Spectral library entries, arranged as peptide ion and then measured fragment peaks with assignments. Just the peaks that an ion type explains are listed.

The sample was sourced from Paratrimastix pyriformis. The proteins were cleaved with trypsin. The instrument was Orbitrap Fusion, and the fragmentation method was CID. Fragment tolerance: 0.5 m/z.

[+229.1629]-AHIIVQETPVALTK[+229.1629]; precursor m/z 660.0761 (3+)
(376.31;53) y1
(377.26;12) y1 M+1
(429.54;33) y6^2
(446.41;10) b6^2
(477.34;47) y2
(478.35;10) y2 M+1
(479.96;8) y7^2
(511.00;30) b7^2
(551.46;8) b3
(552.60;50) b8-18^2
(561.59;100) b8^2
(590.44;30) y3
(591.45;9) y3 M+1
(609.80;5) b9^2
(650.80;9) b10-18^2 or b10-17^2
(654.20;9) prec-18^3
(695.14;62) b11^2
(763.50;7) b5
(793.31;18) b13-18^2 or b13-17^2
(802.22;90) b13^2
(857.63;42) y6
(1121.76;13) b8
Chance of being right: 99%

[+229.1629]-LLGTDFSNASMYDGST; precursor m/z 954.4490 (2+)
(343.32;19) b1
(456.30;20) b2
(542.33;38) y5
(673.15;14) y6
(729.43;18) b5
(760.26;39) y7
(831.25;14) y8
(876.54;42) b6
(877.39;12) b6 M+1
(927.50;49) y9-18
(963.57;18) b7
(1032.47;16) y10
(1077.59;30) b8
(1148.79;100) b9
(1235.89;37) b10
(1366.79;88) b11
(1452.71;13) y14
(1530.01;49) b12
(1644.99;25) b13
(1702.02;20) b14
Chance of being right: 99%